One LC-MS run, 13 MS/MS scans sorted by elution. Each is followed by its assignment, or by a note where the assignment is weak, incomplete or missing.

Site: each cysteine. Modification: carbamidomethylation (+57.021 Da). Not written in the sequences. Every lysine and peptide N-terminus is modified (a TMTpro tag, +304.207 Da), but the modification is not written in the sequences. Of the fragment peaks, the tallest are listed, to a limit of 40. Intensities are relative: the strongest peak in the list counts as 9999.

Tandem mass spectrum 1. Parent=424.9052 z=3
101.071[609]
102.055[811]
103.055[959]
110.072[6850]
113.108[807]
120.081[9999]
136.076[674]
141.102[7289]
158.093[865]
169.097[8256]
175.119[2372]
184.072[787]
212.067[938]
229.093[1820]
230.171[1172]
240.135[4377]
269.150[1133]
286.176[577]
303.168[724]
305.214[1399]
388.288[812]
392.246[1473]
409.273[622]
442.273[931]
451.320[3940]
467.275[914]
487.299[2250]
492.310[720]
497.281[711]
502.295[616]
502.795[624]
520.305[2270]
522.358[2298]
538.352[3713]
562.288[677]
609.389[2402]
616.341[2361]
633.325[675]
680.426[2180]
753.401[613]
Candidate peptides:
1. SQHEAQIR - very high
PTMs: only the fixed ones
Molecular formula: C47[13C]7H90N16[15N]2O17
Mass error: +2.4 ppm
Order not shown by the fragments: A5-I7
Fragment matches:
101.071 → imm(Q)
102.055 → imm(E)
110.072 → imm(H)
158.093 → y1-NH3
175.119 → y1
305.214 → whole tag
392.246 → b1
487.299 → y4
492.310 → a2
502.295 → b2-H2O
520.305 → b2
616.341 → y5
753.401 → y6

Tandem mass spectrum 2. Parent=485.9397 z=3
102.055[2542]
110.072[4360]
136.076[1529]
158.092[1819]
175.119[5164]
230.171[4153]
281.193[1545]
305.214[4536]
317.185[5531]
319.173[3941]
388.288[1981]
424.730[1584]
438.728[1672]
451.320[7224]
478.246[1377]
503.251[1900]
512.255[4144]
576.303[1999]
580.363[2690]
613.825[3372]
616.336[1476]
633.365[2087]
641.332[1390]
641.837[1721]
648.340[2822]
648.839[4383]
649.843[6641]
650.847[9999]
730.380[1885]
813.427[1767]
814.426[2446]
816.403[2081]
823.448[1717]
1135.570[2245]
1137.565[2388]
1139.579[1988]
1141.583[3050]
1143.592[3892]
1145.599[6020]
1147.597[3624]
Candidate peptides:
1. RGDGGEEK - high
PTMs: only the fixed ones
Molecular formula: C48[13C]14H104N14[15N]4O21
Mass error: -0.1 ppm
Order not shown by the fragments: R1-D3, G4-E6
Fragment matches:
102.055 → imm(E)
305.214 → whole tag
317.185 → b3(2+)
438.728 → b6(2+)
451.320 → y1
503.251 → b7(2+)
580.363 → y2
616.336 → b3-NH3
633.365 → b3
730.380 → b5-NH3
823.448 → y5

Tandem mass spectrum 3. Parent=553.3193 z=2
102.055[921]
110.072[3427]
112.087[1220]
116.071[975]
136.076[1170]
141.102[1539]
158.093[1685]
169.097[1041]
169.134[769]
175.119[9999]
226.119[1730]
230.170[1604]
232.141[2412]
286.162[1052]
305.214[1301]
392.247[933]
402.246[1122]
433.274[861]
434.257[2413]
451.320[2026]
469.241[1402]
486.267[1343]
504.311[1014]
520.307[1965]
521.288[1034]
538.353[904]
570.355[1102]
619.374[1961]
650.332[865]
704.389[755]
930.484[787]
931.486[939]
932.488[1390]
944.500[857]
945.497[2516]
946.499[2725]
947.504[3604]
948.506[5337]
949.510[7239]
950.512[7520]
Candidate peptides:
1. QAAENLR - high
PTMs: only the fixed ones
Molecular formula: C40[13C]7H81N13[15N]2O15
Mass error: +2.6 ppm
Order not shown by the fragments: A3-E4, N5-L6
Fragment matches:
102.055 → imm(E)
112.087 → imm(R-NH3)
158.093 → y1-NH3
175.119 → y1
305.214 → whole tag
402.246 → y3
433.274 → b1
504.311 → b2
704.389 → b4

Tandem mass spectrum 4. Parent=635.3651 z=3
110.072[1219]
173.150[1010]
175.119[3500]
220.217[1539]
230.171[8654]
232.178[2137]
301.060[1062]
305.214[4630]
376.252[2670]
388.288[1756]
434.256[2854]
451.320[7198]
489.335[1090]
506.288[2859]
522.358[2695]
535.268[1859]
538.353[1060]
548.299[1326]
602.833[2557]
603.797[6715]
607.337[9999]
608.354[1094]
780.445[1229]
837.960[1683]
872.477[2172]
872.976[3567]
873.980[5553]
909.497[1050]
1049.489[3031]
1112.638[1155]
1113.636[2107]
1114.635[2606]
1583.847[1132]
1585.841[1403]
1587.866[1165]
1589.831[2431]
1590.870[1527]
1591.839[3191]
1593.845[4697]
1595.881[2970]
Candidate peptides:
1. EKEEEEAK - high
PTMs: only the fixed ones
Molecular formula: C64[13C]21H141N13[15N]6O28
Mass error: +0.8 ppm
Order not shown by the fragments: K2-E3
Fragment matches:
305.214 → whole tag
434.256 → b1
451.320 → y1
522.358 → y2
780.445 → y4
909.497 → y5

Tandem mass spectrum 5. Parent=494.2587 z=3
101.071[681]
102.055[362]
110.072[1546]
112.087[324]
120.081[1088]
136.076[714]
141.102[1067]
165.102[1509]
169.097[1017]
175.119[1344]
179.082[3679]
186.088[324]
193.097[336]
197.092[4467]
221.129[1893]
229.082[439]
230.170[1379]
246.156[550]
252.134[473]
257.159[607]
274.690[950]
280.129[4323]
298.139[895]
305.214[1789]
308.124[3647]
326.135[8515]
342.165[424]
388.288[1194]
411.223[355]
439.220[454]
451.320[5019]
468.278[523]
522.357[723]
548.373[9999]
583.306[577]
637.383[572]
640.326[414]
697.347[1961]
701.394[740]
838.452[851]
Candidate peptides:
1. YDGGM(+15.99)DAK - very high
PTMs: oxidation on M5
Molecular formula: C51[13C]14H103N11[15N]4O21S
Mass error: +1.2 ppm
Order not shown by the fragments: none
Fragment matches:
136.076 → imm(Y)
305.214 → whole tag
451.320 → y1
468.278 → b1
522.357 → y2
583.306 → b2
637.383 → y3
640.326 → b3
697.347 → b4

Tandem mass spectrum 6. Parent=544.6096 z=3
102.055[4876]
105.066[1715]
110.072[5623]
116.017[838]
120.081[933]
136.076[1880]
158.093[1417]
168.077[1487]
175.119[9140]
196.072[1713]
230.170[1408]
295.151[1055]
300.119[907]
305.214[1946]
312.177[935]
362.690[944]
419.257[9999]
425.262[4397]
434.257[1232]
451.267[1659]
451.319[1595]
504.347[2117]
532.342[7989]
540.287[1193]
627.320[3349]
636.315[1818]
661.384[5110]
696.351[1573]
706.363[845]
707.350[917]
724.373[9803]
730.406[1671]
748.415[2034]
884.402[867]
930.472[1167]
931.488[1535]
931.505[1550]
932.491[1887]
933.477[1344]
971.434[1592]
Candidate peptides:
1. NLESCPSDLHR - low
2. NLESCPSDIHR - low
Fragment matches, taking the likeliest candidate:
102.055 → imm(E)
110.072 → imm(H)
158.093 → y1-NH3
175.119 → y1
295.151 → y2-NH3
300.119 → PSD internal
305.214 → whole tag
312.177 → y2
362.690 → y6(2+)
419.257 → b1
425.262 → y3
504.347 → a2
532.342 → b2
540.287 → y4
627.320 → y5
661.384 → b3
706.363 → y6-H2O
707.350 → y6-NH3
724.373 → y6
730.406 → b4-H2O
748.415 → b4
884.402 → y7
971.434 → y8

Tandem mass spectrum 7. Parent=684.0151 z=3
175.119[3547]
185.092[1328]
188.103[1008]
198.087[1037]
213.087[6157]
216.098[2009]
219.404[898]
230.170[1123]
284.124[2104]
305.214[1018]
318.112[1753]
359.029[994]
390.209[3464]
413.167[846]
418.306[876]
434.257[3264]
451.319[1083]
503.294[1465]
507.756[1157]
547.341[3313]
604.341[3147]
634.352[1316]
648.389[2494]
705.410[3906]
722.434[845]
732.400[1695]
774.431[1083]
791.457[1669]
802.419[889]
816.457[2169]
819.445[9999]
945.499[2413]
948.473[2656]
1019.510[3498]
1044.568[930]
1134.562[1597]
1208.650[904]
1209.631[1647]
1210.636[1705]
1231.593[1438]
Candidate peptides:
1. ELTGNPDAESQTISQR - very high
PTMs: only the fixed ones
Molecular formula: C78[13C]7H141N23[15N]2O33
Mass error: -3.1 ppm
Order not shown by the fragments: P6-D7, E9-S10, S14-Q15
Fragment matches:
175.119 → y1
185.092 → PD-CO internal
188.103 → SQ-CO internal
198.087 → SQ-H2O internal
213.087 → PD internal
216.098 → SQ internal
284.124 → PDA internal
305.214 → whole tag
390.209 → y3
413.167 → PDAE internal
434.257 → b1
503.294 → y4
547.341 → b2
604.341 → y5
648.389 → b3
705.410 → b4
732.400 → y6
791.457 → a5
802.419 → b5-NH3
819.445 → b5
948.473 → y8
1019.510 → y9

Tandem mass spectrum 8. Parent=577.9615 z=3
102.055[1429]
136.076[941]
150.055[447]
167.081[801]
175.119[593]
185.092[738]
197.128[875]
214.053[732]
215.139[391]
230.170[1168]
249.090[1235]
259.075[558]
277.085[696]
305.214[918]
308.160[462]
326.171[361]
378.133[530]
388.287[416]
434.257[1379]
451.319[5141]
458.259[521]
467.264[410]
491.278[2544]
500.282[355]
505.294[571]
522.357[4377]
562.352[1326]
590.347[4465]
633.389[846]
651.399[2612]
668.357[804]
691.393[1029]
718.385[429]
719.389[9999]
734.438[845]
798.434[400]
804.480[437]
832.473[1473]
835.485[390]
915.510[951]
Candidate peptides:
1. EAYIADSESSSIR - high
PTMs: only the fixed ones
Molecular formula: C67[13C]7H119N17[15N]2O28
Mass error: -1.2 ppm
Order not shown by the fragments: I4-I12
Fragment matches:
102.055 → imm(E)
136.076 → imm(Y)
175.119 → y1
305.214 → whole tag
434.257 → b1
505.294 → b2
668.357 → b3
Likely also present: EGVEITM(+15.99)EAK [z=3] - y1 451.319, b2 491.278, y2 522.357, b3 590.347, y3 651.399, b4 719.389, y4 798.434, b5 832.473

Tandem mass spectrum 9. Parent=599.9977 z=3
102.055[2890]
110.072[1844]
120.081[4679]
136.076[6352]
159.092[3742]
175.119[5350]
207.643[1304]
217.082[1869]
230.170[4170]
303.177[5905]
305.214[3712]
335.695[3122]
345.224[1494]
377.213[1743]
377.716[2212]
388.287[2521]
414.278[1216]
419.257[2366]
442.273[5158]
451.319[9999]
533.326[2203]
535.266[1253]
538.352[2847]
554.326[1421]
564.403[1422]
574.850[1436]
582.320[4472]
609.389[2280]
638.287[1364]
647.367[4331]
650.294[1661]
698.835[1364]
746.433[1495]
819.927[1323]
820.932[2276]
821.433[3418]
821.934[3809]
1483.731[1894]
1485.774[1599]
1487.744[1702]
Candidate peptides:
1. DDDELKEIGR - high
PTMs: only the fixed ones
Molecular formula: C64[13C]14H130N16[15N]4O27
Mass error: -2.9 ppm
Order not shown by the fragments: D1-D2, E4-E7, I8-G9
Fragment matches:
102.055 → imm(E)
175.119 → y1
305.214 → whole tag
345.224 → y3
535.266 → b2
574.850 → y7(2+)
650.294 → b3

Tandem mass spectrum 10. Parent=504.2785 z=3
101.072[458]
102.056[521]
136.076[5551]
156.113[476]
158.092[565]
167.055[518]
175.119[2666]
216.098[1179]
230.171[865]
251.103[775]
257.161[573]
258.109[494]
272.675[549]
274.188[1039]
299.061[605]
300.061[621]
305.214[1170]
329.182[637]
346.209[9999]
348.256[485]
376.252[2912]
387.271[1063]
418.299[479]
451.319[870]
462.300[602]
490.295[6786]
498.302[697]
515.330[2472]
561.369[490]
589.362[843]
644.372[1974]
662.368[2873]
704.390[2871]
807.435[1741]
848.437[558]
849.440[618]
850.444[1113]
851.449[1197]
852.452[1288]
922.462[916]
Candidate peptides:
1. ANVDYEQIVR - very high
PTMs: only the fixed ones
Molecular formula: C60[13C]7H108N16[15N]2O21
Mass error: +1.6 ppm
Order not shown by the fragments: none
Fragment matches:
101.072 → imm(Q)
102.056 → imm(E)
136.076 → imm(Y)
158.092 → y1-NH3
175.119 → y1
257.161 → y2-NH3
258.109 → EQ internal
274.188 → y2
305.214 → whole tag
348.256 → a1
376.252 → b1
387.271 → y3
462.300 → a2
490.295 → b2
498.302 → y4-NH3
515.330 → y4
561.369 → a3
589.362 → b3
644.372 → y5
704.390 → b4
807.435 → y6
849.440 → b5-H2O
922.462 → y7

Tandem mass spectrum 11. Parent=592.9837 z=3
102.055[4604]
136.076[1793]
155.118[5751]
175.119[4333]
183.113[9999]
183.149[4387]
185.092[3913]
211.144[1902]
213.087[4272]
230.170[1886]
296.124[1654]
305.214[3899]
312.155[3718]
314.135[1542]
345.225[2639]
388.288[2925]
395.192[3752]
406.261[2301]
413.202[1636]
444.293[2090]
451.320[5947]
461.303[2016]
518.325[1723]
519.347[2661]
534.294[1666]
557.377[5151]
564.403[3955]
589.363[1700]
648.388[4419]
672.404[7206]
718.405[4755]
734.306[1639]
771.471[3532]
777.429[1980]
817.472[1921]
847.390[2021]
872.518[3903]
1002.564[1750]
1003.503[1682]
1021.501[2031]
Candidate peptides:
1. NVAEVIINDNSER - high
PTMs: only the fixed ones
Molecular formula: C68[13C]7H126N20[15N]2O27
Mass error: -2.6 ppm
Order not shown by the fragments: N1-V2, N8-E12
Fragment matches:
102.055 → imm(E)
175.119 → y1
305.214 → whole tag
518.325 → b2
589.363 → b3
718.405 → b4
734.306 → y6
817.472 → b5
847.390 → y7

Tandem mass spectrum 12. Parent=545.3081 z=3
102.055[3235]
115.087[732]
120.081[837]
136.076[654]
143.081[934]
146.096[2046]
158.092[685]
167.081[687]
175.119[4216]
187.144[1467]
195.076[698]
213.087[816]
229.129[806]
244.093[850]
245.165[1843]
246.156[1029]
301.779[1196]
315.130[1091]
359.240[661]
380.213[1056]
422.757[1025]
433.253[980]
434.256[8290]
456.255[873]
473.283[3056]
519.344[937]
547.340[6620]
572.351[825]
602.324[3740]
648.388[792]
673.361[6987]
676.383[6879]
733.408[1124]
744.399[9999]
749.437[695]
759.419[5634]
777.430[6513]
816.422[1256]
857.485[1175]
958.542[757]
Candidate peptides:
1. EIETLAAENLAR - very high
PTMs: only the fixed ones
Molecular formula: C64[13C]7H121N17[15N]2O24
Mass error: +1.1 ppm
Order not shown by the fragments: none
Fragment matches:
102.055 → imm(E)
115.087 → AA-CO internal
143.081 → AA internal
158.092 → y1-NH3
175.119 → y1
229.129 → y2-NH3
244.093 → EN internal
246.156 → y2
315.130 → AEN internal
359.240 → y3
434.256 → b1
456.255 → y4-NH3
473.283 → y4
519.344 → a2
547.340 → b2
602.324 → y5
648.388 → a3
673.361 → y6
676.383 → b3
744.399 → y7
749.437 → a4
759.419 → b4-H2O
777.430 → b4
857.485 → y8

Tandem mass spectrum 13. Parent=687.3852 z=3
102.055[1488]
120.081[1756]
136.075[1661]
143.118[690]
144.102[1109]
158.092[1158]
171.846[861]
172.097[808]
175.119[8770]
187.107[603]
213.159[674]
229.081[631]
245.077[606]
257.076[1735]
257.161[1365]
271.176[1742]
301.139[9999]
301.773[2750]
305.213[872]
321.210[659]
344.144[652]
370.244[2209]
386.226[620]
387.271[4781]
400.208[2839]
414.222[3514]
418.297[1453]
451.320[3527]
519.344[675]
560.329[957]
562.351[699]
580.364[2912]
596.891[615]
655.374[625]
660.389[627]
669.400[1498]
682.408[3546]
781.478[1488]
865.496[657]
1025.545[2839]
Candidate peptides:
1. ITYVEDVADGLEK - very high
PTMs: only the fixed ones
Molecular formula: C80[13C]14H152N16[15N]4O30
Mass error: +0.2 ppm
Order not shown by the fragments: E5-D6, V7-A8, D9-L11
Fragment matches:
102.055 → imm(E)
136.075 → imm(Y)
305.213 → whole tag
344.144 → VED internal
418.297 → b1
451.320 → y1
519.344 → b2
562.351 → y2-H2O
580.364 → y2
682.408 → b3
781.478 → b4
865.496 → y5
1025.545 → b6

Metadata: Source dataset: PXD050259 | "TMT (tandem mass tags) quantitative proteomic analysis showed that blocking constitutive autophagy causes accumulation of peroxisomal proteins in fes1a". Source organism: Arabidopsis thaliana. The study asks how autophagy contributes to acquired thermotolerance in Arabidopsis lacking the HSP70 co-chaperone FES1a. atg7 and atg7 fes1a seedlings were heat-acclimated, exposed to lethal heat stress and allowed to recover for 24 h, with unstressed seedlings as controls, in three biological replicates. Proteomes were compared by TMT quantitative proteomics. Experimental condition: material: seedlings; medium: MS solid medium. The protein sample was treated with trypsin for digestion. The instrument was Q Exactive HF, and the fragmentation method was HCD.